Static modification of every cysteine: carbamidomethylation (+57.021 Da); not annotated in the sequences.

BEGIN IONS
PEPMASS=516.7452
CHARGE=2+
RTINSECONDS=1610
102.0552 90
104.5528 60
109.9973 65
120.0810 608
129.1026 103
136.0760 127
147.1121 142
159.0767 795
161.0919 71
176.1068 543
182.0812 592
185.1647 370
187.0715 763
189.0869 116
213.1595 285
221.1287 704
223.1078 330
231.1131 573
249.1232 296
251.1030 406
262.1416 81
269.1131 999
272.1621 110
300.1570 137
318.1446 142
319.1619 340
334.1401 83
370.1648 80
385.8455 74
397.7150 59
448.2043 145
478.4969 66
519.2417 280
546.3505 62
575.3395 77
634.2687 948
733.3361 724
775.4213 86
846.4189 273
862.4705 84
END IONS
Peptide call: DALVDAEGDK [0.99]
PTMs: none | Elemental formula: C42H69N11O19 | Monoisotopic mass: 1031.4771 Da | Mass error: -1.2 ppm | Explained intensity: 41% | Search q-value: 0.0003 | Neutral mass: 1031.476 Da | Order not fixed by the main ion series: D1-A2
Fragment matches: 102.0552 is imm E, 129.1026 is y1-H2O, 147.1121 is y1, 159.0767 is a2, 187.0715 is b2, 262.1416 is y2, 272.1621 is a3, 300.1570 is b3, 319.1619 is y3, 448.2043 is y4, 519.2417 is y5, 634.2687 is y6, 733.3361 is y7, 846.4189 is y8

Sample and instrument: Source species: Bacillus amyloliquefaciens. Shotgun proteomic profiling of the secreted proteins of the biocontrol strain Bacillus amyloliquefaciens Ba168 to identify antimicrobial proteins active against apple blue mold (Penicillium expansum). A single culture supernatant protein sample was analysed; no comparative groups. Sample details: strain: Ba168 (CGMCC 6462); material: culture supernatant proteins; medium: inorganic nitrogen medium (glucose, ammonium sulfate); time: 72 h; extract: ammonium sulfate precipitate, tryptic digest. Proteins were subjected to digestion with trypsin. The data come from Q Exactive.